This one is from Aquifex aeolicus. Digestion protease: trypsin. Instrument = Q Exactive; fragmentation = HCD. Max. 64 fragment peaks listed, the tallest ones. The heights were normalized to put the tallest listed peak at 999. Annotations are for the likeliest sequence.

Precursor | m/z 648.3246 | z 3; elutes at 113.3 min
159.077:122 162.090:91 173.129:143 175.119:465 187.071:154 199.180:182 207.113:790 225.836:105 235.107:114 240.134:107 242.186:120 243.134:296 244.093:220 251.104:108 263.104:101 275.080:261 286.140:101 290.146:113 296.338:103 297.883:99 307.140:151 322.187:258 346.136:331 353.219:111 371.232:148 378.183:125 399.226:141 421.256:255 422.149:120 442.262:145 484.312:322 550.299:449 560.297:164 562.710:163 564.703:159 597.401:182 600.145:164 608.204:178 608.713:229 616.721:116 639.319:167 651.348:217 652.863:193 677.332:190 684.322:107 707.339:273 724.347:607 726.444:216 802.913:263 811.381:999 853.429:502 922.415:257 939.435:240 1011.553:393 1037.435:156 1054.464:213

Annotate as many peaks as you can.
y2+ (322.187); y3+ (421.256); y4+ (550.299); y5+ (724.347); y6+ (811.381); y7+ (939.435); y8+ (1054.464); b2+ (242.186); b3+ (371.232); b4+ (484.312); b5+ (597.401); b6+ (726.444); y7-NH3+ (922.415); y8-NH3+ (1037.435); b3-H2O+ (353.219)

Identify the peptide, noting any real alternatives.
IKELIEYDQSC[+71.0371]EVRF
Confidence in the match: probable, 90%

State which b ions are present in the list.
b2, b3, b4, b5 and b6.

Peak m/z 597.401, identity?
The ion b5+ accounts for m/z 597.401: the first 5 residues (IKELI), charge 1+.